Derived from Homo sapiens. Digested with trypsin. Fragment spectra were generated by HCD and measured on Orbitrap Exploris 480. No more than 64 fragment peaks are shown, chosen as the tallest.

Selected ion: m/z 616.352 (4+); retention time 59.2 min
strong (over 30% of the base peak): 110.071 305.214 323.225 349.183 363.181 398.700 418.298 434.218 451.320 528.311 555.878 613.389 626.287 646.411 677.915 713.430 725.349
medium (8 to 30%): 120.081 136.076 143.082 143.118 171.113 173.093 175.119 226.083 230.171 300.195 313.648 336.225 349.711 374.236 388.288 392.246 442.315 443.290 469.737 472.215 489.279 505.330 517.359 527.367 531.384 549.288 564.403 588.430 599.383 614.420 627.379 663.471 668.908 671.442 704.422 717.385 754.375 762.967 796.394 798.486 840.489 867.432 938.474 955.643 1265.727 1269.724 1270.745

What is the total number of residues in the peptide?
Length: 16 residues.

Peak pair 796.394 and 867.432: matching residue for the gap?
Observed 71.038, residue mass 71.037, matched to alanine (A).

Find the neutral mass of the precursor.
Mass (neutral) 2461.379 Da, computed as (m/z − 1.00728) × 4.

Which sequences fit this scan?
[TMTpro]-S[Phospho]PGVAAAVAEDGGLK[TMTpro]K[TMTpro] 0.99

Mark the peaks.
305.214 intact tag, 442.315 y2++, 451.320 y1, 472.215 b1, 527.367 y4++, 528.311 b3-H3PO4, 555.878 y5++, 613.389 y6++, 626.287 b3, 627.379 b4-H3PO4, 668.908 y7-H2O++, 677.915 y7++, 704.422 y8-H2O++, 713.430 y8++, 725.349 b4, 762.967 y9++, 796.394 b5, 798.486 y10++, 840.489 b7-H3PO4, 867.432 b6, 938.474 b7

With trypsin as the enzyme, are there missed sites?
n = 1; after K15.

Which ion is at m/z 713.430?
That's y8++ at m/z 713.430, in other words the last 8 residues (AEDGGLKK), charge 2+.